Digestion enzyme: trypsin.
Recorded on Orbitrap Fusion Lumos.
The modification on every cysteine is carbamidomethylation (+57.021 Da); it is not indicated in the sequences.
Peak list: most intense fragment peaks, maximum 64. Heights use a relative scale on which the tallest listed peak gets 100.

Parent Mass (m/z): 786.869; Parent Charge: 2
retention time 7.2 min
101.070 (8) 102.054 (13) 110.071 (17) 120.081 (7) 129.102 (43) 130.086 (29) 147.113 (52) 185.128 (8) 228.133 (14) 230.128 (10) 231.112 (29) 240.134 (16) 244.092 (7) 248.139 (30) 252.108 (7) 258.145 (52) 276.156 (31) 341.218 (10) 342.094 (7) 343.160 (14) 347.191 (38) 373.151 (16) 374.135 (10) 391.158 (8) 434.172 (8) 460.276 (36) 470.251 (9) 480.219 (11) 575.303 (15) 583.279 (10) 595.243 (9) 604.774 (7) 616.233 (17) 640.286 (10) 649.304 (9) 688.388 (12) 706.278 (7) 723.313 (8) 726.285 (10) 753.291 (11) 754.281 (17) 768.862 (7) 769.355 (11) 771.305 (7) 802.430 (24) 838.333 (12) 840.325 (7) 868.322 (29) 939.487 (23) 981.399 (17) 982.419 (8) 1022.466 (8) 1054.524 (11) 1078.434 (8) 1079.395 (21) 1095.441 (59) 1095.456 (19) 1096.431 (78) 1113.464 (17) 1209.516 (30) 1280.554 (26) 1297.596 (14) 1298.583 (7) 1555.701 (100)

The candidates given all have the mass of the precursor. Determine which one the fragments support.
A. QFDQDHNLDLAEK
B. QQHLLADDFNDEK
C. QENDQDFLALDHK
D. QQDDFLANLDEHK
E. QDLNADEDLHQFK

QFDQDHNLDLAEK (A). The counts of b and y ions that match are 15 for A, 4 for B, 1 for C, 3 for D and 3 for E.

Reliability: confident, 99%
Ion assignments: 147.113 = y1, 276.156 = y2, 347.191 = y3, 460.276 = y4, 575.303 = y5, 688.388 = y6, 802.430 = y7, 939.487 = y8, 470.251 = y8^2, 1054.524 = y9, 391.158 = b3, 771.305 = b6, 1113.464 = b9, 1297.596 = b11, 649.304 = b11^2, 129.102 = y1-H2O, 130.086 = y1-NH3, 258.145 = y2-H2O, 583.279 = y10-NH3^2, 373.151 = b3-H2O, 374.135 = b3-NH3, 616.233 = b5-H2O, 753.291 = b6-H2O, 754.281 = b6-NH3, 868.322 = b7-NH3, 434.172 = b7-H2O^2, 981.399 = b8-NH3, 1095.456 = b9-H2O, 1096.431 = b9-NH3, 1209.516 = b10-NH3, 604.774 = b10-H2O^2, 1280.554 = b11-NH3, 640.286 = b11-H2O^2, 101.070 = a1, 248.139 = a2, 185.128 = int LA, 228.133 = int NL, 244.092 = int DQ, 252.108 = int HN, 343.160 = int NLD, 480.219 = int DHNL, 102.054 = immonium E, 110.071 = immonium H, 120.081 = immonium F